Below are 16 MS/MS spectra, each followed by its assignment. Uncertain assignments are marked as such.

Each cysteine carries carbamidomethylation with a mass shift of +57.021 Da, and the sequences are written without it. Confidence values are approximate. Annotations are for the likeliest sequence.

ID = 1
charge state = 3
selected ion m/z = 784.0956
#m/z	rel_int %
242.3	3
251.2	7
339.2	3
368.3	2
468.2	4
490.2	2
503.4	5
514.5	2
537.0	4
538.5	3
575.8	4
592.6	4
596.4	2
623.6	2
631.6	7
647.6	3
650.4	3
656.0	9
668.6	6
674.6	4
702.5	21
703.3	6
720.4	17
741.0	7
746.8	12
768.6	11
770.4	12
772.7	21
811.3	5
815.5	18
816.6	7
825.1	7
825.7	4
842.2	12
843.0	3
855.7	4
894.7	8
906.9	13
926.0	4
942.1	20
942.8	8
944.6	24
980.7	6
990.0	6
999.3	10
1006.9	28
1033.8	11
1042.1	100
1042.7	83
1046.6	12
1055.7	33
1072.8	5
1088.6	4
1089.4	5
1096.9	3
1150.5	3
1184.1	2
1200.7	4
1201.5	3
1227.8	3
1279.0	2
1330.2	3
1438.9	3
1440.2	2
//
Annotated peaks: 251.2 -> b2-NH3; 339.2 -> b3; 503.4 -> y4; 537.0 -> y9++; 650.4 -> b6-H2O; 656.0 -> y11-H2O++; 668.6 -> b6; 702.5 -> y6; 703.3 -> y6 13C; 768.6 -> b13++; 815.5 -> y7; 816.6 -> y7 13C; 825.1 -> b14++; 842.2 -> y14++; 894.7 -> b8; 906.9 -> y15++; 942.1 -> y16++; 944.6 -> y8; 1006.9 -> y17++; 1042.1 -> y18++; 1055.7 -> y9-NH3; 1072.8 -> y9; 1200.7 -> y10; 1279.0 -> b11
Call: [+26.0157]-LKAEAELLQQQKELAQEQAR
Reliability: 85%
Mass error: -0.1 ppm; From protein: Plectin (PLEC, Q15149); Protein's organism: Homo sapiens; Order not fixed by the main ion series: L1-K2, A15-Q16, E17-R20

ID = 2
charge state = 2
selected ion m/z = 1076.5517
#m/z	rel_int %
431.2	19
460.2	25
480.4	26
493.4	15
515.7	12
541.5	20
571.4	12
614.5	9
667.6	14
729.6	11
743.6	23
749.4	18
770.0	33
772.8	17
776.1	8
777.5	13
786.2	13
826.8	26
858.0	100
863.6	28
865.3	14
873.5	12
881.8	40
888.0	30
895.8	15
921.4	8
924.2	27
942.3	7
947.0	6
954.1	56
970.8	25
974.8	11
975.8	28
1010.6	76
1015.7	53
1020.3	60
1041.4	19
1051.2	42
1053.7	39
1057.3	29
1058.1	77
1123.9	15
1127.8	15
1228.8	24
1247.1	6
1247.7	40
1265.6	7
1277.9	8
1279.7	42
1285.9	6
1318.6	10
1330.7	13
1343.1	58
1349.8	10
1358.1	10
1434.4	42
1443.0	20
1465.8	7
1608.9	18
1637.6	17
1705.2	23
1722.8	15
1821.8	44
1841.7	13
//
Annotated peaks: 515.7 -> y5; 614.5 -> y6; 729.6 -> y7; 873.5 -> b8; 942.3 -> b9-H2O; 1247.7 -> b12-H2O; 1265.6 -> b12; 1279.7 -> y13; 1465.8 -> y15; 1637.6 -> b16; 1722.8 -> a17 or y17-H2O; 1821.8 -> b18
Call: [+26.0157]-NAVTQFVSSM[+15.9949]SASADVLALAK
Reliability: 90%
Mass error: +0.3 ppm; Order not fixed by the main ion series: N1-F6, V7-S8, S9-A12, S13-A14, L17-A18, L19-K21

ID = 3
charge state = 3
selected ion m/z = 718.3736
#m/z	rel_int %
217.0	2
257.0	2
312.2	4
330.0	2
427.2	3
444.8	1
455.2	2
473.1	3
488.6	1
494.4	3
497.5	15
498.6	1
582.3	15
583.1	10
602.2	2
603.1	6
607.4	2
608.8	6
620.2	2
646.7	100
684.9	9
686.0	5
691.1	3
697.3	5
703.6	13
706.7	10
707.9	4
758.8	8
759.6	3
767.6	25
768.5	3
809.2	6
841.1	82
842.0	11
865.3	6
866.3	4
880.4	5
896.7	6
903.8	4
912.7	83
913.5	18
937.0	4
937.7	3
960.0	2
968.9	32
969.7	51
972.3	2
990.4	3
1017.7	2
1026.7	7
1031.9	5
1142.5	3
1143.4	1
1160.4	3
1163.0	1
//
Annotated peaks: 217.0 -> b2; 312.2 -> b3-H2O; 330.0 -> b3; 455.2 -> b4-H2O; 473.1 -> b4; 494.4 -> y4; 497.5 -> y8++; 582.3 -> y10++; 602.2 -> b5-H2O; 607.4 -> y5; 620.2 -> b5; 646.7 -> y11++ or y16+++; 684.9 -> y17+++; 703.6 -> y12++; 758.8 -> y13-H2O++ or y13-NH3++; 767.6 -> y13++; 841.1 -> y14++; 912.7 -> y15++; 968.9 -> y16++; 990.4 -> b8; 1026.7 -> y17++; 1142.5 -> b10-H2O; 1143.4 -> b10-H2O 13C; 1160.4 -> b10
Call: TDLE[+14.0157]M[+15.9949]QIEGLKEELAYLK
Reliability: 90%
Mass error: +0.8 ppm; From protein: Keratin, type I cytoskeletal 19 (KRT19, P08727); Protein's organism: Homo sapiens; Order not fixed by the main ion series: I7-E8, G9-L10, K11-E13, A15-K18

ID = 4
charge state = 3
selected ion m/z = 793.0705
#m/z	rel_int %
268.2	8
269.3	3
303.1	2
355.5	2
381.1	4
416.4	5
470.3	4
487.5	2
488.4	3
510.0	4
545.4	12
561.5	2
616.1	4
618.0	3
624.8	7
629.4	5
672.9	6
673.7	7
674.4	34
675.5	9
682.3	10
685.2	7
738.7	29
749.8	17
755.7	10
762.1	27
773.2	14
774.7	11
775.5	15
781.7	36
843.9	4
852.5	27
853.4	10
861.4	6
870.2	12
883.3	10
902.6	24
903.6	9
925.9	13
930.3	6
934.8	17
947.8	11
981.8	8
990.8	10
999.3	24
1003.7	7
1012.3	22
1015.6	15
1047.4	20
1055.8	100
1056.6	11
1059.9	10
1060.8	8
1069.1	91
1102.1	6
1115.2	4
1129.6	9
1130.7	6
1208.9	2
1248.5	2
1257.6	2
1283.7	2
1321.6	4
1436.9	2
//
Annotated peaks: 268.2 -> b2; 303.1 -> y2; 381.1 -> b3; 416.4 -> y3; 545.4 -> y4; 624.8 -> b10++; 629.4 -> y10++; 672.9 -> b11-H2O++; 674.4 -> y5; 675.5 -> y5 13C; 682.3 -> b11++; 738.7 -> b12++; 762.1 -> y12++; 852.5 -> b14++; 870.2 -> y14++; 902.6 -> y7; 903.6 -> y7 13C; 934.8 -> y15++; 981.8 -> b16++; 999.3 -> y16++; 1015.6 -> y8; 1055.8 -> y17++; 1102.1 -> b18++; 1129.6 -> y9; 1130.7 -> y9 13C; 1257.6 -> y10
Call: [+26.0157]-LQLEETDHQKNLLDEELQR
Reliability: 80%

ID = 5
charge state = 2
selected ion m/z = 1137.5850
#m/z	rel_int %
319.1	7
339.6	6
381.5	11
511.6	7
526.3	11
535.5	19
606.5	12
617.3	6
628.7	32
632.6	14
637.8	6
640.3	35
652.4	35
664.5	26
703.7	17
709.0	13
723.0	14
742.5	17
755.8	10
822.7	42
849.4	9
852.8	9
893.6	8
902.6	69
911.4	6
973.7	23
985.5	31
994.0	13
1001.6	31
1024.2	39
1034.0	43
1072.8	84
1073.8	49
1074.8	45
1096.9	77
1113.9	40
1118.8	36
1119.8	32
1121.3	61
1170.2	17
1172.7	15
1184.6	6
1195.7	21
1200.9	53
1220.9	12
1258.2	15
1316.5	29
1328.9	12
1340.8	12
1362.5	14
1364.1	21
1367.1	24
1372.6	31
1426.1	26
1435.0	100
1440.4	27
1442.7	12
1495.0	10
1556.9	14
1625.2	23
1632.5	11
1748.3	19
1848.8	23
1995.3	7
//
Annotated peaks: 632.6 -> y6; 652.4 -> b6-H2O; 703.7 -> y7; 822.7 -> b8-H2O; 893.6 -> b9-H2O; 902.6 -> y9; 911.4 -> b9; 1001.6 -> y10; 1072.8 -> y11; 1073.8 -> y11 13C; 1184.6 -> b12-H2O; 1200.9 -> y13; 1364.1 -> y14; 1435.0 -> y15; 1625.2 -> b17-H2O; 1748.3 -> y18; 1995.3 -> b21-H2O
Call: SINPDE[+14.0157]AVAYGAAVQAAILSGDK
Reliability: 25%
Lower-ranked matches: SINPD[+14.0157]EAVAYGAAVQAAILSGDK (confidence 5%)
The fragments leave the site open.

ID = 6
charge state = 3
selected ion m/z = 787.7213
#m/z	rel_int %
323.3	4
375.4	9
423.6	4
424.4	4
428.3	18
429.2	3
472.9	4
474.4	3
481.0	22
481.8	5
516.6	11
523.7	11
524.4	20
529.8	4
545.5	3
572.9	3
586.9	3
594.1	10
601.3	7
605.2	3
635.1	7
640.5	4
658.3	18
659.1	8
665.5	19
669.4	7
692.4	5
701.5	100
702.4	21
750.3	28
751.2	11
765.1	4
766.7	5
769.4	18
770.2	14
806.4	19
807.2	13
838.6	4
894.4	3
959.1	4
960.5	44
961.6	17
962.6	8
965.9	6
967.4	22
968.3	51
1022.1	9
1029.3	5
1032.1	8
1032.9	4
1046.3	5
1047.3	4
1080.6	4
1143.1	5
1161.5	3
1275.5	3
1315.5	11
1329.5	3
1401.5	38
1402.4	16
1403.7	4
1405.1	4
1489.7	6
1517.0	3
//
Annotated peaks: 424.4 -> b8++; 428.3 -> b4; 429.2 -> b4 13C; 481.0 -> b9++; 516.6 -> y9++; 605.2 -> b6-NH3; 665.5 -> b12++; 692.4 -> y12-H2O++; 701.5 -> y12++; 750.3 -> b7; 751.2 -> b7 13C; 806.4 -> y14++; 960.5 -> b9; 961.6 -> b9 13C; 967.4 -> y17++; 1161.5 -> y10; 1329.5 -> b12; 1401.5 -> y12; 1402.4 -> y12 13C
Call: RVGDPPQPLPE[+14.0157]EPM[+15.9949]EVQGAER
Reliability: 35%
Lower-ranked matches: RVGDPPQPLPEEPM[+15.9949]E[+14.0157]VQGAER (confidence 30%); RVGDPPQPLPEEPM[+15.9949]EVQGAE[+14.0157]R (confidence 10%); RVGDPPQPLPEE[+14.0157]PM[+15.9949]EVQGAER (confidence 10%)
The fragments leave the site open.
From protein: Large proline-rich protein BAG6 (BAG6, P46379); Protein's organism: Homo sapiens

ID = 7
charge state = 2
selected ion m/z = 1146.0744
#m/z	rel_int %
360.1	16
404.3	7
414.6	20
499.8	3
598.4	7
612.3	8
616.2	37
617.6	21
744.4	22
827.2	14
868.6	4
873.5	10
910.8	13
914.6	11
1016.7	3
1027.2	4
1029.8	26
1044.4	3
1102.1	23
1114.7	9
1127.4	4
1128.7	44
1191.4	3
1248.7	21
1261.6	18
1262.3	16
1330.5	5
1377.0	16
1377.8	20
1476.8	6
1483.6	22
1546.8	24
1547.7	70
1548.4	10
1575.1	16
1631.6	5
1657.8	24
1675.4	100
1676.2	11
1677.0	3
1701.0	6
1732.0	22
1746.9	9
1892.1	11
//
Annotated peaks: 404.3 -> y3; 598.4 -> y5-H2O; 616.2 -> y5; 744.4 -> y6; 914.6 -> y8; 1016.7 -> a9; 1029.8 -> y9; 1377.8 -> b12; 1476.8 -> b13; 1547.7 -> b14; 1575.1 -> y14; 1657.8 -> b15-H2O; 1892.1 -> y17
Call: [+42.0106]-MLIAM[+15.9949]VDVIFADVAQPDQTR
Reliability: 75%
Lower-ranked matches: [+42.0106]-M[+15.9949]LIAMVDVIFADVAQPDQTR (confidence 10%)
The fragments leave the site open.
From protein: rRNA 2'-O-methyltransferase fibrillarin (FBL, P22087); Protein's organism: Homo sapiens

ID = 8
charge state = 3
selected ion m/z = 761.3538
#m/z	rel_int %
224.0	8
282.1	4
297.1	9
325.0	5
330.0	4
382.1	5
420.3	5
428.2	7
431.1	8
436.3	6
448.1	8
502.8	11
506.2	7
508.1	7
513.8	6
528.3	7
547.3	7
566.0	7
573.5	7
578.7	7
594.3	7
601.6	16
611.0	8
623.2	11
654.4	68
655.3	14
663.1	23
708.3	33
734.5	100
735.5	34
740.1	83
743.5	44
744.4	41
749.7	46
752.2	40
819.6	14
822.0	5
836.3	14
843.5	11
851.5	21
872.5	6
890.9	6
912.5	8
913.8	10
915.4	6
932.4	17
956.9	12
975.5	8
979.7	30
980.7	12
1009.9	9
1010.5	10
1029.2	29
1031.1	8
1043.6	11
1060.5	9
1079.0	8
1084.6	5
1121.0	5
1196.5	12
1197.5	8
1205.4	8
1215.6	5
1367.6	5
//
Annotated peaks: 420.3 -> y4; 436.3 -> b4-H2O; 594.3 -> y6; 601.6 -> b5; 663.1 -> y12++; 843.5 -> b7; 851.5 -> y8; 975.5 -> b17++; 979.7 -> y17++; 1029.2 -> y18++; 1196.5 -> y11; 1197.5 -> y11 13C
Call: [+26.0157]-QAVEM[+15.9949]KNDKSEEEQSSSSVK
Reliability: 85%
Mass error: +0.7 ppm; From protein: Heterogeneous nuclear ribonucleoproteins C1/C2 (HNRNPC, P07910); Protein's organism: Homo sapiens; Order not fixed by the main ion series: Q1-A2, E4-M5, K6-N7, S10-E12, E13-Q14, S18-K20

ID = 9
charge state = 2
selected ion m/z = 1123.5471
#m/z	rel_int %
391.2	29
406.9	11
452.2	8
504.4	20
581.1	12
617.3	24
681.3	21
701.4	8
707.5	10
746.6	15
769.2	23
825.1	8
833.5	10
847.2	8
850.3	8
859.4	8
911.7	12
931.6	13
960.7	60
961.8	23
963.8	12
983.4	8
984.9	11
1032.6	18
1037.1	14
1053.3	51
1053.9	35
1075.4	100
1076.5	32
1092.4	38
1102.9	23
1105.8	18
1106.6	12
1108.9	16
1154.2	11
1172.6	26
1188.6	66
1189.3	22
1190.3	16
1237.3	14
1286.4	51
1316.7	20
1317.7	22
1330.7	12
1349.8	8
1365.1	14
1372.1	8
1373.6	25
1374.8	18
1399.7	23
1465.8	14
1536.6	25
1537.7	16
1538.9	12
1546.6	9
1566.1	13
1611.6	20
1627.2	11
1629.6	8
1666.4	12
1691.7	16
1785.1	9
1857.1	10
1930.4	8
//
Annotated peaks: 391.2 -> y3; 452.2 -> b3; 504.4 -> y4; 581.1 -> b4; 617.3 -> y5; 769.2 -> y13++; 833.5 -> y14++; 859.4 -> y7; 960.7 -> y8; 961.8 -> y8 13C; 1053.3 -> y17++; 1075.4 -> y9; 1076.5 -> y9 13C; 1188.6 -> y10; 1286.4 -> b10; 1316.7 -> y11; 1373.6 -> y12; 1536.6 -> y13; 1537.7 -> y13 13C; 1611.6 -> b13-H2O; 1629.6 -> b13
Call: [+26.0157]-DYFEEYGKIDTIEIITDR
Reliability: 85%
Mass error: +0.3 ppm; From protein: Heterogeneous nuclear ribonucleoproteins A2/B1 (HNRNPA2B1, P22626); Protein's organism: Homo sapiens; Order not fixed by the main ion series: Y2-F3, I12-E13, T16-R18

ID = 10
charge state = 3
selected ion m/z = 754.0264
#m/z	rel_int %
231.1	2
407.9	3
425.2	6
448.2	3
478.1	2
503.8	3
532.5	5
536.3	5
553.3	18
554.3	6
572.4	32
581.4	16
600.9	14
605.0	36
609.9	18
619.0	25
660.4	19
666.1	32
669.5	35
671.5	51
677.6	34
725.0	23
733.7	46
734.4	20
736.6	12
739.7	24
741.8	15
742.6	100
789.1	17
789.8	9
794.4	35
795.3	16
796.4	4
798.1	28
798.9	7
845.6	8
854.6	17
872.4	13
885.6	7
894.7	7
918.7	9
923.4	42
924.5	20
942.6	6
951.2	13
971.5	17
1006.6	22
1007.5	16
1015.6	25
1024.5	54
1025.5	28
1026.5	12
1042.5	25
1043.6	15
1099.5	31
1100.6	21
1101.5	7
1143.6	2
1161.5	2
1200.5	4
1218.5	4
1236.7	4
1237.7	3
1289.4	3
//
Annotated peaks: 231.1 -> b2; 425.2 -> y3; 536.3 -> y4-NH3; 553.3 -> y4; 554.3 -> y4 13C; 572.4 -> y9-H2O++; 581.4 -> y9++; 600.9 -> y10-H2O++; 609.9 -> y10++ or b11-H2O++; 619.0 -> b11++; 660.4 -> b12-H2O++; 666.1 -> y5; 669.5 -> b12++; 677.6 -> y17+++; 725.0 -> b13-H2O++; 733.7 -> b13++; 789.1 -> b14-H2O++; 794.4 -> y6; 795.3 -> y6 13C; 798.1 -> b14++; 854.6 -> b15++; 872.4 -> b7; 885.6 -> y15-H2O++; 894.7 -> y15++; 918.7 -> b16++; 923.4 -> y7; 924.5 -> y7 13C; 951.2 -> y16++; 971.5 -> b8; 1006.6 -> y17-H2O++; 1015.6 -> y17++; 1024.5 -> y8; 1025.5 -> y8 13C; 1042.5 -> b9; 1099.5 -> b10; 1100.6 -> b10 13C; 1143.6 -> y9-H2O; 1161.5 -> y9; 1200.5 -> y10-H2O; 1218.5 -> y10; 1236.7 -> b11; 1237.7 -> b11 13C; 1289.4 -> y11
Call: TEELNREVAGHTEQLQM[+31.9898]SR
Reliability: 85%
Mass error: +1.1 ppm; From protein: Keratin, type I cytoskeletal 19 (KRT19, P08727); Protein's organism: Homo sapiens; Order not fixed by the main ion series: T1-E2, N5-E7, M17-R19

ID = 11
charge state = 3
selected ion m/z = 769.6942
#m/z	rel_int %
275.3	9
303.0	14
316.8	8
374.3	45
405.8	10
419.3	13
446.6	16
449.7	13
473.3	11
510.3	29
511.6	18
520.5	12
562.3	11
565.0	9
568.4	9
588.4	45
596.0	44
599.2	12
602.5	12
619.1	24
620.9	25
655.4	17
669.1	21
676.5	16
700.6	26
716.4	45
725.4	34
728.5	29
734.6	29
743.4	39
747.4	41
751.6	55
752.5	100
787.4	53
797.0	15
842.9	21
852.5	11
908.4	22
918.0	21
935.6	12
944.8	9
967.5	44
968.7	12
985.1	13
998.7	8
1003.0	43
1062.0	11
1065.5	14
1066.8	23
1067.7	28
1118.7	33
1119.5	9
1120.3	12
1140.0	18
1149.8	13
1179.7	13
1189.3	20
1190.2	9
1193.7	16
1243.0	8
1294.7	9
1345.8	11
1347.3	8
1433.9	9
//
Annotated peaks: 374.3 -> y3; 473.3 -> y4; 588.4 -> y5; 669.1 -> b12++; 716.4 -> y6; 725.4 -> b13++; 787.4 -> y7 or b7; 918.0 -> b17++; 967.5 -> b18++; 1003.0 -> b19++; 1118.7 -> y10 or b10
Call: [+26.0157]-ADRDESSPYAAM[+15.9949]LAAQDVAQR
Reliability: 75%

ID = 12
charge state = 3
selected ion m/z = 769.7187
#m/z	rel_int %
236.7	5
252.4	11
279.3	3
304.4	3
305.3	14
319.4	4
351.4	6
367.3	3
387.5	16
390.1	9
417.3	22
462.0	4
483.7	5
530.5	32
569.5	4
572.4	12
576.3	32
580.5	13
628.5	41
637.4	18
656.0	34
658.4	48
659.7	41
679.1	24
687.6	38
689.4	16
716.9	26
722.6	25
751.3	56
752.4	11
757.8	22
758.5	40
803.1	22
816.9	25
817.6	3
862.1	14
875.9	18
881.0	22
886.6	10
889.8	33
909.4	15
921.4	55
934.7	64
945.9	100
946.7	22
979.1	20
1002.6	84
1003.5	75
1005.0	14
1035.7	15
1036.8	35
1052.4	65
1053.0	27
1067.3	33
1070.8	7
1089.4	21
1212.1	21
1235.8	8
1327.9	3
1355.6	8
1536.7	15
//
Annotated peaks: 304.4 -> y2; 417.3 -> y3; 530.5 -> y4; 580.5 -> b10++; 658.4 -> y5; 687.6 -> b12++; 816.9 -> b14-H2O++ or b14-NH3++; 889.8 -> b15++; 921.4 -> y15++; 934.7 -> y7; 945.9 -> b16++; 1002.6 -> b17++; 1035.7 -> y8; 1052.4 -> y17++; 1067.3 -> b18++; 1355.6 -> b12-H2O; 1536.7 -> b13
Call: GFFDPNTHENLTYLQLLER
Reliability: 85%
Mass error: +0.5 ppm; Order not fixed by the main ion series: G1-F2, F3-D4, P5-N10

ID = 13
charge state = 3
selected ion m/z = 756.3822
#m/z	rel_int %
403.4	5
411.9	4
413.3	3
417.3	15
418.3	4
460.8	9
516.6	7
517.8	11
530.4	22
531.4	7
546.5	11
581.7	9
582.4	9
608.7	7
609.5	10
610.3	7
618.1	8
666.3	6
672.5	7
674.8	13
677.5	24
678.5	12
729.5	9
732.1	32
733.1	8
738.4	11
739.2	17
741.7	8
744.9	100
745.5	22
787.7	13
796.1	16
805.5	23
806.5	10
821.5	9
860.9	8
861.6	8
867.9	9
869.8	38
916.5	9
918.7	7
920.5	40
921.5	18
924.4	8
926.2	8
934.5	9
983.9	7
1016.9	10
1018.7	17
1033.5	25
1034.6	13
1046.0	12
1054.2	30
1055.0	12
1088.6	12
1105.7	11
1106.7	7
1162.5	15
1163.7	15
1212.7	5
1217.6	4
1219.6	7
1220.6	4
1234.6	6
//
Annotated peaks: 460.8 -> y8++; 517.8 -> y9++; 546.5 -> y10++; 674.8 -> b12++; 739.2 -> b13++; 916.5 -> b8-H2O; 920.5 -> y8; 921.5 -> y8 13C; 934.5 -> b8
Call: [+42.0106]-LGEHNIEVLEGNEQFINAAK
Reliability: 35%

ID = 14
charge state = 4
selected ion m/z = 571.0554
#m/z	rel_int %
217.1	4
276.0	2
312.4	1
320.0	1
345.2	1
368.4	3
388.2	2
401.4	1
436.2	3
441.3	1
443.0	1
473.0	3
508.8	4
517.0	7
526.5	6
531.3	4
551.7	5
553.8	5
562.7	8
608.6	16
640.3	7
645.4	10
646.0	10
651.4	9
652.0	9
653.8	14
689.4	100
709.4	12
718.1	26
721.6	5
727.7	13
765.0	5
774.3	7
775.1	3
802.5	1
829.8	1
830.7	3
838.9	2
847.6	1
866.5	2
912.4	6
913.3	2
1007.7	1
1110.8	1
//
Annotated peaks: 217.1 -> b2; 368.4 -> y6++; 388.2 -> y3; 436.2 -> y11+++; 608.6 -> y15+++; 651.4 -> y16+++; 653.8 -> y11++; 689.4 -> y17+++; 709.4 -> b12++; 718.1 -> y12++; 727.7 -> y18+++; 765.0 -> b13-H2O++
Call: TDLEM[+15.9949]QIEGLKE[+14.0157]ELAYLKK
Reliability: 55%
Lower-ranked matches: TDLEM[+15.9949]QIEGLKEE[+14.0157]LAYLKK (confidence 20%); TDLEM[+15.9949]QIE[+14.0157]GLKEELAYLKK (confidence 5%)
The fragments leave the site open.
From protein: Keratin, type I cytoskeletal 19 (KRT19, P08727); Protein's organism: Homo sapiens

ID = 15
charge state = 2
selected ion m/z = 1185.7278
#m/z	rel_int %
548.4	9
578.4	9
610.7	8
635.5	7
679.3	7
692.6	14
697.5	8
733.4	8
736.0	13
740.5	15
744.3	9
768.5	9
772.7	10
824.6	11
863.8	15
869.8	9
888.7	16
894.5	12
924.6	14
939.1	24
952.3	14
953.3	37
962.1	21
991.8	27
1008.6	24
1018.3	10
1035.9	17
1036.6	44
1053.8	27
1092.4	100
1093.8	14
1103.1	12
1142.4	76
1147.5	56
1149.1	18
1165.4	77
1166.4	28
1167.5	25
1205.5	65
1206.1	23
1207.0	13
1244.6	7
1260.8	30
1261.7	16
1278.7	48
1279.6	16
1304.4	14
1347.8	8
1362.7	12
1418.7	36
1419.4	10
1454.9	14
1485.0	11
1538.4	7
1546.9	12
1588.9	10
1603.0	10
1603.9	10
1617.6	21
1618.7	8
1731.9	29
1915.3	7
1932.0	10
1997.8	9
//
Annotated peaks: 679.3 -> b14-H2O++; 768.5 -> y7; 952.3 -> b9; 1092.4 -> y10; 1147.5 -> b12-H2O; 1165.4 -> b12; 1166.4 -> b12 13C; 1205.5 -> y11; 1278.7 -> b13; 1279.6 -> b13 13C; 1304.4 -> y12; 1418.7 -> y14; 1546.9 -> y15; 1617.6 -> y16; 1618.7 -> y16 13C
Call: [+27.9949]-LLGKVTIAQGGVLPNIQAVLLPK
Reliability: 15%
Lower-ranked matches: LLGRVTIAQGGVLPNIQAVLLPK (confidence 15%)
The fragments do not clearly separate these candidates.

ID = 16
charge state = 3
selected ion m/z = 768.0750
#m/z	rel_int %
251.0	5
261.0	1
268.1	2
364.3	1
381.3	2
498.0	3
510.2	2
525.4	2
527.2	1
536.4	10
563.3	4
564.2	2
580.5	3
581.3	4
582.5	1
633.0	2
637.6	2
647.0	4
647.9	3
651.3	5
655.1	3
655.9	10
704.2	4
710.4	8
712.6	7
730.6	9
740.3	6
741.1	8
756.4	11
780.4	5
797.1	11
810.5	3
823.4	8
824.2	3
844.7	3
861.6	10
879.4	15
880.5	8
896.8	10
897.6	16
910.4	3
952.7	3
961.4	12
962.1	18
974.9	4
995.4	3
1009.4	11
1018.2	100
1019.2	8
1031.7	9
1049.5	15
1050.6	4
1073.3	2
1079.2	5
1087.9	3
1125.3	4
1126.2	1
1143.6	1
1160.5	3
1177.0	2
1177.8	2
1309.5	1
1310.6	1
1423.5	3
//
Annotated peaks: 268.1 -> b2; 381.3 -> b3; 510.2 -> b4; 536.4 -> y4; 581.3 -> b5; 582.5 -> b5 13C; 651.3 -> y5; 655.1 -> y11++; 655.9 -> b12++; 710.4 -> b6; 740.3 -> y13++; 780.4 -> y6; 797.1 -> y14++; 823.4 -> b7; 824.2 -> b7 13C; 861.6 -> y15++; 879.4 -> y7; 896.8 -> y16++; 961.4 -> y17++; 1009.4 -> y18-NH3++ or y18-H2O++; 1018.2 -> y18++; 1049.5 -> y9; 1050.6 -> y9 13C; 1310.6 -> b12
Call: [+26.0157]-LKLEAELGNMQGLVEDFKNK
Reliability: 85%
Mass error: -0.3 ppm; From protein: Keratin, type II cytoskeletal 8 (KRT8, P05787); Protein's organism: Homo sapiens; Order not fixed by the main ion series: L1-K2, G8-N9, M10-Q11, F17-K20

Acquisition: The sample is from Homo sapiens. Protease: trypsin. Fragment masses are of low resolution, good to about 0.5 m/z.